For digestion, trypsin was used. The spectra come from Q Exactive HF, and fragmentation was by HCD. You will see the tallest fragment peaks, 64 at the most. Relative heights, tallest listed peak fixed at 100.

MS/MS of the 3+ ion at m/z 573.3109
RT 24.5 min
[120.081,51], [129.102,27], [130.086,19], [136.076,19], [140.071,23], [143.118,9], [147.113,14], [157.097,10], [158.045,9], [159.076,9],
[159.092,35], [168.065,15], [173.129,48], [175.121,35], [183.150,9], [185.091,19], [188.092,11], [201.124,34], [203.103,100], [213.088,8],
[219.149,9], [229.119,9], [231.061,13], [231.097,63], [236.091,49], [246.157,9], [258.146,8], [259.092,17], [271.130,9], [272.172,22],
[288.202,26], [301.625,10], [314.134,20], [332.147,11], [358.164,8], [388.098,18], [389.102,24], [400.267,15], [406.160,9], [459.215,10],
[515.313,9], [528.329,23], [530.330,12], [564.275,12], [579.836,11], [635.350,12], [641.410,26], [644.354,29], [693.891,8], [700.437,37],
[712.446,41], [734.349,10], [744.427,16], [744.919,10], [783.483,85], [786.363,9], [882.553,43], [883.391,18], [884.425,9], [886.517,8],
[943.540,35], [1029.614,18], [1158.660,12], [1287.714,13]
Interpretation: TETVEEFVAALQKPR (99%)
Modified residues: none; Chemical formula: C76H124N20O25; Calculated monoisotopic mass: 1716.9046 Da; Precursor error: +3.6 ppm; Explained intensity: 58%; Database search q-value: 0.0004; Observed mass: 1716.911 Da; Order not shown by the fragments: T1-E2
Fragment matches:
175.12 → y(1)
272.17 → y(2)
400.27 → y(3)
528.33 → y(4)
641.41 → y(5)
712.45 → y(6)
783.48 → y(7)
882.55 → y(8)
1029.61 → y(9)
515.31 → y(9)^2
1158.66 → y(10)
579.84 → y(10)^2
1287.71 → y(11)
644.35 → y(11)^2
693.89 → y(12)^2
744.43 → y(13)^2
231.10 → b(2)
332.15 → b(3)
635.35 → y(11)-H2O^2
213.09 → b(2)-H2O
314.13 → b(3)-H2O
203.10 → a(2)
173.13 → internal TV-CO
201.12 → internal TV
229.12 → internal VE
259.09 → internal EE
358.16 → internal VEE
406.16 → internal EEF
120.08 → immonium F